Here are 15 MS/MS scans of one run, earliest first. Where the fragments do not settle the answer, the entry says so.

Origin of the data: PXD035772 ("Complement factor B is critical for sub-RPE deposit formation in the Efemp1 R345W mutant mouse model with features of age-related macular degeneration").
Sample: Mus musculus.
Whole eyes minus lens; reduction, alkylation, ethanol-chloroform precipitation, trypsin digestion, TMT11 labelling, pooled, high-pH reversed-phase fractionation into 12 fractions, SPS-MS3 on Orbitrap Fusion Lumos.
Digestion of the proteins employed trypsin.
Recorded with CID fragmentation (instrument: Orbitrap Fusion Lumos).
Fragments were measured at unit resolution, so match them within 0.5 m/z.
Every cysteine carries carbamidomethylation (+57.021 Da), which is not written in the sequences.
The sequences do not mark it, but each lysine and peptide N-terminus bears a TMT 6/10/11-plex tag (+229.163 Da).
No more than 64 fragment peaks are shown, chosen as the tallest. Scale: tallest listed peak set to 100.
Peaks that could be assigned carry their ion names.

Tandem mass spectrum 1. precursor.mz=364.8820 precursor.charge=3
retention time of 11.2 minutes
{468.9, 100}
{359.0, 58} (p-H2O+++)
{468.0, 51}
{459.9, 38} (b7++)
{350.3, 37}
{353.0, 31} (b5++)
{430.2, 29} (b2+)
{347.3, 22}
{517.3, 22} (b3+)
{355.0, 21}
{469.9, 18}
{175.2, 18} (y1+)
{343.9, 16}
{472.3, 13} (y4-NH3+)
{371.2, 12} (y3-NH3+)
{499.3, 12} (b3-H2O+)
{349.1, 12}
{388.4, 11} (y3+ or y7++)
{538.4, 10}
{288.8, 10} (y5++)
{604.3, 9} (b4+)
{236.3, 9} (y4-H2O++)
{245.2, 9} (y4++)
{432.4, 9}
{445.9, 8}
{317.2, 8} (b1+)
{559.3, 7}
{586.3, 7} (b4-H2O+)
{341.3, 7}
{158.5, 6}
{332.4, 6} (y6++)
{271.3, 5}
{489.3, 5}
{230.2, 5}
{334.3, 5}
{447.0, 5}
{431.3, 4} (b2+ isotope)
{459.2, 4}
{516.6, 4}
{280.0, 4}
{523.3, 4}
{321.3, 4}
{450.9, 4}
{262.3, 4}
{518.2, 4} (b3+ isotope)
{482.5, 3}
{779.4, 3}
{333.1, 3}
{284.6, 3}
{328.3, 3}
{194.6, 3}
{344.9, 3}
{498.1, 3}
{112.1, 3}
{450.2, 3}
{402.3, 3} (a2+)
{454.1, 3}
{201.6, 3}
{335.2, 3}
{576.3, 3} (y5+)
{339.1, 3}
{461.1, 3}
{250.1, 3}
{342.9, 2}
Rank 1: SLSSTGRR [99%]
Elemental formula: C41[13C]4H82N15[15N]O15
Bond coverage: 6 of 7
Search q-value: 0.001
Species: Mus musculus
Neutral mass: 1091.624 Da

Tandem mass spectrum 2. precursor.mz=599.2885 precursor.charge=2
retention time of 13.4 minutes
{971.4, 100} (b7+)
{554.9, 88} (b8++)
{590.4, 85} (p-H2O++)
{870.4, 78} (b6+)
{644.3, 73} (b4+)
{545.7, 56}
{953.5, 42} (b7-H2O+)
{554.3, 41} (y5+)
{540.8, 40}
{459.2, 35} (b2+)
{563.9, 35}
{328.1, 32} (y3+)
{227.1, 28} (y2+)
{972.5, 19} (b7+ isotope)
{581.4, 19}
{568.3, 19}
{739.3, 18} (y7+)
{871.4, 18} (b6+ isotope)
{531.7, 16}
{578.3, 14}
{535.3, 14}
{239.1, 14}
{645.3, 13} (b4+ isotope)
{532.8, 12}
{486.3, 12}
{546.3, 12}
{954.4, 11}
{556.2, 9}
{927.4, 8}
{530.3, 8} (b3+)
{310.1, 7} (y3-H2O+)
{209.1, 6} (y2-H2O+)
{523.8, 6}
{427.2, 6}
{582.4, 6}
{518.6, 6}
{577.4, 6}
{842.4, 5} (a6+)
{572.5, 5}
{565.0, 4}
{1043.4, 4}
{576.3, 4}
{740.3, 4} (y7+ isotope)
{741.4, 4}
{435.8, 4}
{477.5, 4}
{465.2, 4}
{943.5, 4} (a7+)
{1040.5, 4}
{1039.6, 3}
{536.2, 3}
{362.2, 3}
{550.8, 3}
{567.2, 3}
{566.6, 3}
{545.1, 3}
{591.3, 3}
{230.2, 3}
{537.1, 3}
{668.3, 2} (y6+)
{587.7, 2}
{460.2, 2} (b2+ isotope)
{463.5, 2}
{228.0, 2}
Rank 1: NDANPETHA [99%]
Elemental formula: C46[13C]4H77N14[15N]O19
Bond coverage: 6 of 8
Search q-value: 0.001
Species: Mus musculus
Neutral mass: 1196.562 Da

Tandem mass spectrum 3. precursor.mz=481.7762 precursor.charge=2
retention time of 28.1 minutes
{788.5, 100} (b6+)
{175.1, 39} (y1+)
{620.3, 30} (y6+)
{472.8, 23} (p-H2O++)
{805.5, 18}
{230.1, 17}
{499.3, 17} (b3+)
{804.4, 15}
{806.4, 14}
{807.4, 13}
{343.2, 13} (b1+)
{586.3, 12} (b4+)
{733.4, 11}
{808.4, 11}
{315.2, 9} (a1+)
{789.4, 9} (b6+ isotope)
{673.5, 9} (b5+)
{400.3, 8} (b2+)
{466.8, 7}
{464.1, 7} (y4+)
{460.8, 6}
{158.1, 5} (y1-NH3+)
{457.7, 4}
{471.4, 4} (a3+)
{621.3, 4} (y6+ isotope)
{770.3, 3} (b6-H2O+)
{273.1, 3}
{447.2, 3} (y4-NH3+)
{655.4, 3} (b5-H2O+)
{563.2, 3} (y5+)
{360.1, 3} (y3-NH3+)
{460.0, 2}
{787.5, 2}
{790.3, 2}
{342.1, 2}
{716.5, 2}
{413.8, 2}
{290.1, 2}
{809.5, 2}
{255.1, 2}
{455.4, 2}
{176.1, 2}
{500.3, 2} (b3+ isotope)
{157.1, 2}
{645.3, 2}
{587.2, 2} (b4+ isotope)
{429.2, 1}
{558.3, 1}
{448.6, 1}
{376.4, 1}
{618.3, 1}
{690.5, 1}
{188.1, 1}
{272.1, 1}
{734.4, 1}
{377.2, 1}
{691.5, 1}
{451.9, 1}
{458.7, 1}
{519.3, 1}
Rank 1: IGVSSDR [99%]
Elemental formula: C37[13C]4H72N11[15N]O14
Bond coverage: 6 of 6
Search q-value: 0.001
Species: Mus musculus
Neutral mass: 961.538 Da

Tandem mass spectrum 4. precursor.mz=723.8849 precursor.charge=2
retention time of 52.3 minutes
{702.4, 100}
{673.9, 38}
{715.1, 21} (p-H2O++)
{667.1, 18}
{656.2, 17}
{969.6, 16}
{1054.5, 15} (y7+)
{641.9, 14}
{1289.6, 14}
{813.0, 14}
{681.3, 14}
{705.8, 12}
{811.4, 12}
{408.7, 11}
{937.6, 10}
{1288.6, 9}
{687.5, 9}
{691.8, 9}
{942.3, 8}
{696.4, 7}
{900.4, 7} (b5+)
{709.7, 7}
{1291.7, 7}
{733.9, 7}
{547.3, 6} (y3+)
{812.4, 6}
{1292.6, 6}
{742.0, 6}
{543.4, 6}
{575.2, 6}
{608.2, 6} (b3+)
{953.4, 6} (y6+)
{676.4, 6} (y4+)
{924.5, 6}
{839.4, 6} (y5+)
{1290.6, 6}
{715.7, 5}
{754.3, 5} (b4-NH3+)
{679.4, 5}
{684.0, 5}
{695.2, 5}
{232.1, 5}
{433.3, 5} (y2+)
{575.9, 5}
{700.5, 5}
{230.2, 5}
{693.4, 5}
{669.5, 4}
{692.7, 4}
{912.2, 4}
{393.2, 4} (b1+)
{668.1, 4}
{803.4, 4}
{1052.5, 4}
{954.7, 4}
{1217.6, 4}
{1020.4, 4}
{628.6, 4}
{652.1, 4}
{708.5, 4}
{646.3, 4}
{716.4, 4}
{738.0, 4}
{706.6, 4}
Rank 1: YTNYENGK [90%]
Elemental formula: C59[13C]8H101N13[15N]2O20
Bond coverage: 6 of 7
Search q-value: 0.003
Species: Mus musculus
Neutral mass: 1445.755 Da

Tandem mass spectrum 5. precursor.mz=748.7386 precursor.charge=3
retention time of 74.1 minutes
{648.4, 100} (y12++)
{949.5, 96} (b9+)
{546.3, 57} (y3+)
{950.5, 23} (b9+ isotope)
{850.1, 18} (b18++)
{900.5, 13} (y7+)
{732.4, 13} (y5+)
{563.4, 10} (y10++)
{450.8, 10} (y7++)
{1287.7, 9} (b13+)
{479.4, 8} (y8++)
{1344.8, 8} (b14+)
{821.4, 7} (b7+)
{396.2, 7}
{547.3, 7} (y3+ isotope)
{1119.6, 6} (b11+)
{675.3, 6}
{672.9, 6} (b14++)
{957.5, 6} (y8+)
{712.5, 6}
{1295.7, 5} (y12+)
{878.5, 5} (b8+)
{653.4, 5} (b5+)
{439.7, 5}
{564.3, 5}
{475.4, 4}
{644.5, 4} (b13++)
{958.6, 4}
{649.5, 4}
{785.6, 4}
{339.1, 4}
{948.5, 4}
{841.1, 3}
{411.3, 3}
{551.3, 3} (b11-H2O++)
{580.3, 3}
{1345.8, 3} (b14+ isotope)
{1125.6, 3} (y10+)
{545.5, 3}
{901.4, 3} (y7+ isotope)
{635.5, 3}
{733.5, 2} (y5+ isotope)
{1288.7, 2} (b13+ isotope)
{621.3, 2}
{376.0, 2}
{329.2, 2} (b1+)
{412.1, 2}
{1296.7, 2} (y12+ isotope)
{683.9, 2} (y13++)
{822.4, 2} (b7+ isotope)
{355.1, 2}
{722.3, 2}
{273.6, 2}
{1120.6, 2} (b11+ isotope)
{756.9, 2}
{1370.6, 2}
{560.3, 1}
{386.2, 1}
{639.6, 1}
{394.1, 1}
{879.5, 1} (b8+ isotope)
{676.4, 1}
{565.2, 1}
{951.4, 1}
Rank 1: VGPP[Oxidation]GPAGAP[Oxidation]GPAGPAGEP[Oxidation]GK [70%]
Neutral mass: 2243.194 Da

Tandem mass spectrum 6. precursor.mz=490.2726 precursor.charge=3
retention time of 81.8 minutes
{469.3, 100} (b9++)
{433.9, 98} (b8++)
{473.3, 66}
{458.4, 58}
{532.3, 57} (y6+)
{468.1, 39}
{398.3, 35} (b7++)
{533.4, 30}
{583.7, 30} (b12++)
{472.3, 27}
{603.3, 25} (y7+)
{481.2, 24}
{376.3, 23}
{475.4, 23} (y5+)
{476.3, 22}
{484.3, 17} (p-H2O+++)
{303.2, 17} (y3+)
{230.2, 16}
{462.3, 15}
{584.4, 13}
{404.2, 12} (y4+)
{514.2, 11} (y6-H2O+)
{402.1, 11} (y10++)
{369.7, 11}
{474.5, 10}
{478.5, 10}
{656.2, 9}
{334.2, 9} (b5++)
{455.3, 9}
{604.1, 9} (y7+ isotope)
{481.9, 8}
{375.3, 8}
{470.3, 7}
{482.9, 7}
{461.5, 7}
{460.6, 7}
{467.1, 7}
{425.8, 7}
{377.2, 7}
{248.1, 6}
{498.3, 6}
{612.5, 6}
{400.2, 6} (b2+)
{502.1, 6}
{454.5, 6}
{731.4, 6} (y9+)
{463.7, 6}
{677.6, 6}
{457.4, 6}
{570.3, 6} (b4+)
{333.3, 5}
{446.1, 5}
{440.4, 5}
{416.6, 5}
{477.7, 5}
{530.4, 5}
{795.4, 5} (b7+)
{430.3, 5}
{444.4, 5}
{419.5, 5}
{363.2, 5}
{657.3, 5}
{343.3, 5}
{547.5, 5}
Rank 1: GIP[Oxidation]GPAGAAGATGAR [75%]
Neutral mass: 1467.796 Da

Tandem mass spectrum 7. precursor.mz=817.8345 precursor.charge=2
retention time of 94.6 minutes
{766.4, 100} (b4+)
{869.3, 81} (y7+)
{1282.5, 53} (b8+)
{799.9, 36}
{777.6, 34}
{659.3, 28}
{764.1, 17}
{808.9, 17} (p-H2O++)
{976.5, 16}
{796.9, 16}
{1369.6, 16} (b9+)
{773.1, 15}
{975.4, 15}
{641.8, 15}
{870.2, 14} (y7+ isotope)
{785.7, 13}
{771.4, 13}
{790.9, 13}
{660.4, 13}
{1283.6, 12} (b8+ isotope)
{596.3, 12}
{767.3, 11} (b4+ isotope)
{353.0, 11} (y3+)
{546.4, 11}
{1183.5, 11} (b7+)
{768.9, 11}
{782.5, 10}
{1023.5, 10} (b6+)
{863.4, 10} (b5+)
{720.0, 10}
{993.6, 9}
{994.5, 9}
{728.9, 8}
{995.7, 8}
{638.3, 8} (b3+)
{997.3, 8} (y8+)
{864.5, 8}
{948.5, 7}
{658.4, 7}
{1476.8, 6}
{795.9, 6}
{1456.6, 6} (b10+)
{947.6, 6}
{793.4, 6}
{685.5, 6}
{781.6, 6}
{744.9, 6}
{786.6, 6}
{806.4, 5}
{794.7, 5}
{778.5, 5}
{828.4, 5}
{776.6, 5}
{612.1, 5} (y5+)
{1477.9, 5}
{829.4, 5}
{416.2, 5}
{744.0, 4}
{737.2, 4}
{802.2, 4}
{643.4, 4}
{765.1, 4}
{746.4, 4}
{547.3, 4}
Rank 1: TCFQPCCVSSC [99%]
Elemental formula: C62[13C]4H104N17[15N]O22S4
Bond coverage: 8 of 10
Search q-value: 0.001
Neutral mass: 1633.654 Da

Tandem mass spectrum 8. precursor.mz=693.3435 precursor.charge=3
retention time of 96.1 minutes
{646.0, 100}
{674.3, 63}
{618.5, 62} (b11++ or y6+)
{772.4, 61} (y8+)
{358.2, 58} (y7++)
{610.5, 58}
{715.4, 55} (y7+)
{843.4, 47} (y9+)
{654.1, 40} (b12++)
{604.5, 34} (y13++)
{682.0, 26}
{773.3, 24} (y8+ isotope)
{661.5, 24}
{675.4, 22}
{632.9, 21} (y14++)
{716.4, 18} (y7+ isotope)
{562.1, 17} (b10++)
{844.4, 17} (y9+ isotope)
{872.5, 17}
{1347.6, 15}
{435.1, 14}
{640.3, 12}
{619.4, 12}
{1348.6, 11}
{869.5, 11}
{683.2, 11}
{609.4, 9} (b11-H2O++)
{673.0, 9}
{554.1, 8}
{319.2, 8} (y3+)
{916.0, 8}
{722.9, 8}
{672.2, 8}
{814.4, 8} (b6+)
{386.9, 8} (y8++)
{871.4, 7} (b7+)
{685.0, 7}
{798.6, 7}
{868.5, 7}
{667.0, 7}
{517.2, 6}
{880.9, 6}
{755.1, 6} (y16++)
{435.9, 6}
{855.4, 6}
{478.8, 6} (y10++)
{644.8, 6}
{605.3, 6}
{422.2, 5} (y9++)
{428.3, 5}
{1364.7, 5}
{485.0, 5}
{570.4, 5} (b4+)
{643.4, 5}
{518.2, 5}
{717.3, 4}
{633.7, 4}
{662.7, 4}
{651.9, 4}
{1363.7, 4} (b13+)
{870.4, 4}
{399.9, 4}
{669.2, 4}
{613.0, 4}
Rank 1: GP[Oxidation]P[Oxidation]GPM[Oxidation]GPPGLAGPP[Oxidation]GESGR [25%]; or GP[Oxidation]P[Oxidation]GP[Oxidation]MGPPGLAGPP[Oxidation]GESGR [15%]; or GPP[Oxidation]GP[Oxidation]M[Oxidation]GPPGLAGPP[Oxidation]GESGR [15%]; or GPP[Oxidation]GPM[Oxidation]GPP[Oxidation]GLAGPP[Oxidation]GESGR [5%]
Neutral mass: 2077.009 Da

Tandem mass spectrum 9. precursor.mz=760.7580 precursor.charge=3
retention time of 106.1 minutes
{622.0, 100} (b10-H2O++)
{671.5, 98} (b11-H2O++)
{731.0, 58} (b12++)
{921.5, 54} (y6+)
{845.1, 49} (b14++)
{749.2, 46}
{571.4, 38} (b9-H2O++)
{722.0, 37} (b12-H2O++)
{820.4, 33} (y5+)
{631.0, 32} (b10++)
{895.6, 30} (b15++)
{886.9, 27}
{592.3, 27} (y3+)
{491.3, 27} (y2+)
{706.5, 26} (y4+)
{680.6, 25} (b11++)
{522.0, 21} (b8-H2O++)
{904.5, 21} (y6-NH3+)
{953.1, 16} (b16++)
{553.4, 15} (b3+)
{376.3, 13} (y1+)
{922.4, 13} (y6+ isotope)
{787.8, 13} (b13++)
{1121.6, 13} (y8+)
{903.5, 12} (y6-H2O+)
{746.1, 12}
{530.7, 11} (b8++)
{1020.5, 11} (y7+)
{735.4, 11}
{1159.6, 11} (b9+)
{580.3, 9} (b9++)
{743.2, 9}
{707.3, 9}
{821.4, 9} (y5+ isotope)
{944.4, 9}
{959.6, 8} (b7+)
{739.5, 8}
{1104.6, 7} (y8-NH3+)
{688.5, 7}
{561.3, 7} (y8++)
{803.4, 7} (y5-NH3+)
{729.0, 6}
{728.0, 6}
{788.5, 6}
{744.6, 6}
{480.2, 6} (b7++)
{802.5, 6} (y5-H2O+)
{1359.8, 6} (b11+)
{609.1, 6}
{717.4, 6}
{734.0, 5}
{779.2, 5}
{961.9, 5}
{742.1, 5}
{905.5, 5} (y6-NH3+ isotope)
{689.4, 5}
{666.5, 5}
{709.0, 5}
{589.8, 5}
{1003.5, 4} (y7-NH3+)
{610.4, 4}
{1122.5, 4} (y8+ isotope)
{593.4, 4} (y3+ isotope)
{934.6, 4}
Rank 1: HGEPIPVTVTVTNNTDK [99%]
Elemental formula: C94[13C]8H168N24[15N]2O32
Bond coverage: 11 of 16
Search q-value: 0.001
Species: Mus musculus
Neutral mass: 2279.252 Da

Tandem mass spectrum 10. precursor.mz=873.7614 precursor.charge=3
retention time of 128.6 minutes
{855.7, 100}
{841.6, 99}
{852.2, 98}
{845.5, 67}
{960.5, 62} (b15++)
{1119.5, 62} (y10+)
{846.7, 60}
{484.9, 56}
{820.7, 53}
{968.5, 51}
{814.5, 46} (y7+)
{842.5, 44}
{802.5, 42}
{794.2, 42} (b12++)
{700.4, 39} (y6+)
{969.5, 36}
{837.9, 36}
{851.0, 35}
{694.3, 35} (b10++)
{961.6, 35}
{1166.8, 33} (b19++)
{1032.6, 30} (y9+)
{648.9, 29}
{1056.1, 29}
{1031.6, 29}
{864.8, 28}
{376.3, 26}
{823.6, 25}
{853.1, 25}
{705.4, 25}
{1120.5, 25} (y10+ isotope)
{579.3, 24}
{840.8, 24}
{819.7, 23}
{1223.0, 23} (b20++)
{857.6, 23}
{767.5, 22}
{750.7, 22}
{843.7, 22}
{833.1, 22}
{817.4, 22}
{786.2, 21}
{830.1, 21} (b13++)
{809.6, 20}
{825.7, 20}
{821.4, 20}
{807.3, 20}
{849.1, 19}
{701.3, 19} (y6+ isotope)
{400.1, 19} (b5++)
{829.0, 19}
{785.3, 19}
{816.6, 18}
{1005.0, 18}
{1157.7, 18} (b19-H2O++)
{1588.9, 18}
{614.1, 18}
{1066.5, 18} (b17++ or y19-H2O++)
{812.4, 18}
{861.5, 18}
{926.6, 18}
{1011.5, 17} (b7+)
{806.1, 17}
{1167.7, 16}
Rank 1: SH[Oxidation]SNQLVTDCISAM[Oxidation]NPDTVLR [70%]
Neutral mass: 2618.262 Da

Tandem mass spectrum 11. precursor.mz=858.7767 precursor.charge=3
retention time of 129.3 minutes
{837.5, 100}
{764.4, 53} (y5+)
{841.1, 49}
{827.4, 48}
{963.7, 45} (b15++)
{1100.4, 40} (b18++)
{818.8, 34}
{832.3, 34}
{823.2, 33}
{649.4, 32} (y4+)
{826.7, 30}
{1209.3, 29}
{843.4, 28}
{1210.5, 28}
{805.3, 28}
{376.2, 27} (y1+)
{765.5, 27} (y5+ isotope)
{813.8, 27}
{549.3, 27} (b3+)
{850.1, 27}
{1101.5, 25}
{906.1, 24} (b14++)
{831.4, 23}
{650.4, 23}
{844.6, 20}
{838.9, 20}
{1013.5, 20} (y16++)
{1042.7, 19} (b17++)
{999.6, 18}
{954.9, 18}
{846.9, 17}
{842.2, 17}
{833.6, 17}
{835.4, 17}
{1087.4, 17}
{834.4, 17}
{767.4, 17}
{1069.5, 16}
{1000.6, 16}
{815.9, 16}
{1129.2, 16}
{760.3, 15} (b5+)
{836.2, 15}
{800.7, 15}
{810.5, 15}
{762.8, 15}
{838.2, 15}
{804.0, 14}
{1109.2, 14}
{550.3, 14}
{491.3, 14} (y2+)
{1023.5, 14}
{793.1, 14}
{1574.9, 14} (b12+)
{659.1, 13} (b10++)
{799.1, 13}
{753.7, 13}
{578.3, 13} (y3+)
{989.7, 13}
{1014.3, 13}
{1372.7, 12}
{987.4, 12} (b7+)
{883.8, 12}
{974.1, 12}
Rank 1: TAFPNVQIN[Deamidated]TEEHVDASDK [45%]; or TAFPNVQ[Deamidated]INTEEHVDASDK [25%]; or TAFPN[Deamidated]VQINTEEHVDASDK [10%]
Neutral mass: 2573.308 Da

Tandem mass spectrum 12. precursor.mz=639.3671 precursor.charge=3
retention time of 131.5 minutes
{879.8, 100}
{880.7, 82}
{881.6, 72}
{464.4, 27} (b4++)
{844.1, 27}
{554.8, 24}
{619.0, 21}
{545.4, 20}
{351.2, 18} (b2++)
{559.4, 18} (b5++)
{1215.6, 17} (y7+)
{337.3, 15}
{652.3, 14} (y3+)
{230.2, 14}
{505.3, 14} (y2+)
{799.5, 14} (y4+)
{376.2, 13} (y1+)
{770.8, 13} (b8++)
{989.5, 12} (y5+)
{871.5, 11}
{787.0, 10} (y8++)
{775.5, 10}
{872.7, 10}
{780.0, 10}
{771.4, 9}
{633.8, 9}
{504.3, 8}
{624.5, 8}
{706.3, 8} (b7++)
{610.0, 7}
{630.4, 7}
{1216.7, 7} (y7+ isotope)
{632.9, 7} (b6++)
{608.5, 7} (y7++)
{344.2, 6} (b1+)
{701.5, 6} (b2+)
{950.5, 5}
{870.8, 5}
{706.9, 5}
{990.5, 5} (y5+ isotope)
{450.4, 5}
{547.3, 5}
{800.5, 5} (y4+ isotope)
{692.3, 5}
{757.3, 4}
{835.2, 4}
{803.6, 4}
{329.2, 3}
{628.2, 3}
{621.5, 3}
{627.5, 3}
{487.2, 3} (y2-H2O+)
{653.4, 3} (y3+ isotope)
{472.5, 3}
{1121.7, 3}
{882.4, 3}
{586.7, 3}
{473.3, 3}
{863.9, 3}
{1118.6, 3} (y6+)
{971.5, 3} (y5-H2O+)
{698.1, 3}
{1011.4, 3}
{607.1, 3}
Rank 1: NKPEW[Trp->Kynurenin]FFEK [90%]
Elemental formula: C83[13C]12H141N16[15N]3O22
Bond coverage: 8 of 8
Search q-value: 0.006
Species: Mus musculus
Neutral mass: 1915.079 Da

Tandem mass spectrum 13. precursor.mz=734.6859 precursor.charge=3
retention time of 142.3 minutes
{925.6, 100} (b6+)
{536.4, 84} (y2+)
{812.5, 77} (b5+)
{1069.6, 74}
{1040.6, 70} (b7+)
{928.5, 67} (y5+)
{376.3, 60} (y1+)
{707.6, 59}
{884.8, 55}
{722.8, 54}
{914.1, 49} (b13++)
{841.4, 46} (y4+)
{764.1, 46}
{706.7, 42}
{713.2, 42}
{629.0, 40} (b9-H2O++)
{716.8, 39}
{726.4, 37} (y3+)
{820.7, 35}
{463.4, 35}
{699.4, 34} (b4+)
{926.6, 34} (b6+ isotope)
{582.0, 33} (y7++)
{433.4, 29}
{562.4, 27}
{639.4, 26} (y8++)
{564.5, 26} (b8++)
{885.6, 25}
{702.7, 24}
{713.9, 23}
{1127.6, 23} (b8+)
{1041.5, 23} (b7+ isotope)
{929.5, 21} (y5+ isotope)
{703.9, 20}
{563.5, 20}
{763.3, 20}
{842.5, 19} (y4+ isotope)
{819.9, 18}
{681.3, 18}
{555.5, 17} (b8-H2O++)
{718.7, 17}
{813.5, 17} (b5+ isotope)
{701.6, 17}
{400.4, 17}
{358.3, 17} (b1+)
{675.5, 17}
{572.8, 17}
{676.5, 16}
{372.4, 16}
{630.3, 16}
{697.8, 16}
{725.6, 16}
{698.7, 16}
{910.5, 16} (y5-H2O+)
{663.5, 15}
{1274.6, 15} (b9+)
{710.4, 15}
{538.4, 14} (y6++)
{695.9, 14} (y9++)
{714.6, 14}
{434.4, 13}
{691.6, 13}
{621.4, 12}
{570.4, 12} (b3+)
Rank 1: QPDELLDSM[Oxidation]SDW[Trp->Kynurenin]CK [90%]
Elemental formula: C87[13C]8H150N20[15N]2O33S2
Bond coverage: 12 of 13
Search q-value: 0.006
Species: Mus musculus
Neutral mass: 2201.036 Da

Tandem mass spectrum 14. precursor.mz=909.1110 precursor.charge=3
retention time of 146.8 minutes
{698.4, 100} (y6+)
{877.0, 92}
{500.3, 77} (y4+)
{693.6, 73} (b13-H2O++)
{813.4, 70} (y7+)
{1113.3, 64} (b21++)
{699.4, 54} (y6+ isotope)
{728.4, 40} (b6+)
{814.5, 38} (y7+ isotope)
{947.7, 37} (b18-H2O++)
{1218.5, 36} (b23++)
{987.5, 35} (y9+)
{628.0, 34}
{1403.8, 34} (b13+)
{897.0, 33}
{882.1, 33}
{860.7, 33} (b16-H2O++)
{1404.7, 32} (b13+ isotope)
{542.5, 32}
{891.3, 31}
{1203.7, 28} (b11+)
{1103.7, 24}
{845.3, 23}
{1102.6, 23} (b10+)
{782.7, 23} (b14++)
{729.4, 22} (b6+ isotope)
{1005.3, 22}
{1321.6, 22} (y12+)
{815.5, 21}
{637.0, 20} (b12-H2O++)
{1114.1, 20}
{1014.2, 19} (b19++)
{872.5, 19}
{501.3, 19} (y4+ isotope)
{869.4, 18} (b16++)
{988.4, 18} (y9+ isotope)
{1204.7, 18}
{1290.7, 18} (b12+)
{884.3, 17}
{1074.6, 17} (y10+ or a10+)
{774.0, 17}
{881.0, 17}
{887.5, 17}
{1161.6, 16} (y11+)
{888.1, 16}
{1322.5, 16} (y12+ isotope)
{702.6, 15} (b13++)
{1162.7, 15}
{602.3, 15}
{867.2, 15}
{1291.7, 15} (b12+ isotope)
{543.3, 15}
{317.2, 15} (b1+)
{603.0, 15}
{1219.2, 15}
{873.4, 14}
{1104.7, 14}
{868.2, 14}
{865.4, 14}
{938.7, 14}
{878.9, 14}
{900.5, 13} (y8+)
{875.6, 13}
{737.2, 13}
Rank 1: SPGASVSSSLTSLCSSSSDPTPLDR via the M+1 peak [99%]
Elemental formula: C108[13C]4H187N30[15N]O45S
Bond coverage: 13 of 24
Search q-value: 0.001
Species: Mus musculus
Neutral mass: 2724.311 Da (M+1 peak)

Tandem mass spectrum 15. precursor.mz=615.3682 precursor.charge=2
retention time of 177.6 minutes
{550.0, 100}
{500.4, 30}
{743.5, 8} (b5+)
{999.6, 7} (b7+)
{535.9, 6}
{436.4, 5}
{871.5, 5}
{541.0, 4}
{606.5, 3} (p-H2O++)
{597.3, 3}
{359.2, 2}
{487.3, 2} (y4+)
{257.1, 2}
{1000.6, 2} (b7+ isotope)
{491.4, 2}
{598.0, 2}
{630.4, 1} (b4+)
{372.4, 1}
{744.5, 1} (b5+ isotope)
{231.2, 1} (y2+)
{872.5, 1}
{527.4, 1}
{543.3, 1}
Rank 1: ELGTIQQVI [90%]
Elemental formula: C52[13C]4H97N12[15N]O17
Bond coverage: 3 of 8
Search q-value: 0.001
Species: Mus musculus
Neutral mass: 1228.722 Da